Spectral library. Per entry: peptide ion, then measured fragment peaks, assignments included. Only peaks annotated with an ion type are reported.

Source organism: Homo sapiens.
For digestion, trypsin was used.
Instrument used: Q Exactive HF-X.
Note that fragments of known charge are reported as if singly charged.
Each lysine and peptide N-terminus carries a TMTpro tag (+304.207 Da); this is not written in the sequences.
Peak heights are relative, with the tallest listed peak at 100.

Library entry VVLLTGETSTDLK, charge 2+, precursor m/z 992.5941
305.214 32 intact tag
376.288 37 a1
404.283 100 b1
451.321 50 y1
475.357 5 a2
503.352 74 b2
564.405 49 y2
588.442 7 a3
616.437 73 b3
679.432 15 y3
729.521 44 b4
780.480 13 y4
830.569 17 b5
867.512 14 y5
887.590 5 b6
968.562 17 y6
1016.633 13 b7
1097.603 5 y7
1117.679 7 b8
1154.623 19 y8
1255.672 26 y9
1368.758 15 y10
1420.787 15 b11
1481.841 11 y11
1580.910 10 y12
1984.184 32 p
Match confidence: near certain

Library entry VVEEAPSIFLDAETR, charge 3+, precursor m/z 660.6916
120.081 36 imm F
157.097 19 internal PS-28
158.093 9 y1-17
167.082 27 internal PS-18
175.119 21 y1
185.092 30 internal PS
229.118 7 internal VE
233.165 11 internal IF-28
259.140 8 y2-17
261.160 8 internal IF
276.167 34 y2
280.166 10 internal PSI-18
298.177 10 internal PSI
305.214 9 intact tag
376.187 9 internal FLD
376.288 14 a1
404.283 56 b1
476.246 50 y4
503.352 44 b2
591.273 37 y5
632.394 66 b3
704.358 43 y6
733.443 12 a4
761.438 100 b4
804.480 8 a5
832.474 65 b5
851.426 87 y7
964.511 10 y8
998.549 16 b7-18
1016.559 8 b7
1051.542 34 y9
1148.594 45 y10
Match confidence: near certain

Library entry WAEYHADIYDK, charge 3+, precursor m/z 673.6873
110.072 100 imm H
136.076 25 imm Y
181.108 3 internal HA-28
209.103 5 internal HA
273.134 4 internal YH-28
301.130 7 internal YH
305.214 9 intact tag
324.130 10 internal HAD
437.214 2 internal HADI
451.320 22 y1
463.299 5 a1
487.194 5 internal YHAD
491.294 14 b1
562.332 12 b2
566.348 15 y2
663.379 7 a3
691.374 59 b3
729.411 21 y3
826.443 16 a4
842.495 7 y4
854.437 54 b4
957.522 10 y5
963.501 11 a5
991.495 18 b5
1028.558 8 y6
1062.533 6 b6
1177.560 44 b7
Match confidence: near certain